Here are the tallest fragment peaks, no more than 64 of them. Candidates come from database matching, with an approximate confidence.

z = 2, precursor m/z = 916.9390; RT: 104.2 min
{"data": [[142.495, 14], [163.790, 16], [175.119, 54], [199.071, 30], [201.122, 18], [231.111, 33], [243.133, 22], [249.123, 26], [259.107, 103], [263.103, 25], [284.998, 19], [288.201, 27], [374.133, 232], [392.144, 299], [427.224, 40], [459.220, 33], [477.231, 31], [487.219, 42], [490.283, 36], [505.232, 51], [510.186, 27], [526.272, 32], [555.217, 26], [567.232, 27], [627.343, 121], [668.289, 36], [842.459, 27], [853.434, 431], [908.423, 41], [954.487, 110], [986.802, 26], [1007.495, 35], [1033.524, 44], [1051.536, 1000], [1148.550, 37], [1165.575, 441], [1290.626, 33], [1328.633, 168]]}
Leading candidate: EFDLYNPTPEHAMLR - 0.99
Elemental formula: C82H121N21O25S
Precursor error: +3.9 ppm
Explained intensity: 90%
Backbone bonds with an ion: 10 of 14
Precursor neutral mass: 1831.863 Da
Order taken from the database: E1-D3, P9-E10, A12-M13
Marked peaks:
175.12: y(1)
288.20: y(2)
490.28: y(4)
627.34: y(5)
853.43: y(7)
427.22: y(7)^2
954.49: y(8)
1051.54: y(9)
526.27: y(9)^2
1165.58: y(10)
1328.63: y(11)
392.14: b(3)
505.23: b(4)
668.29: b(5)
1033.52: y(9)-H2O
1148.55: y(10)-NH3
259.11: b(2)-H2O
374.13: b(3)-H2O
487.22: b(4)-H2O
249.12: a(2)
477.23: a(4)
908.42: precursor-NH3^2
263.10: int. FD

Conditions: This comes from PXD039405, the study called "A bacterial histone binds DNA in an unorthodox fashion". The sample: organism: Bdellovibrio bacteriovorus; material: cells; extract: whole cell extract; method: Q Exactive, HCD, 120 min gradient. The digest was prepared with trypsin. These are HCD spectra.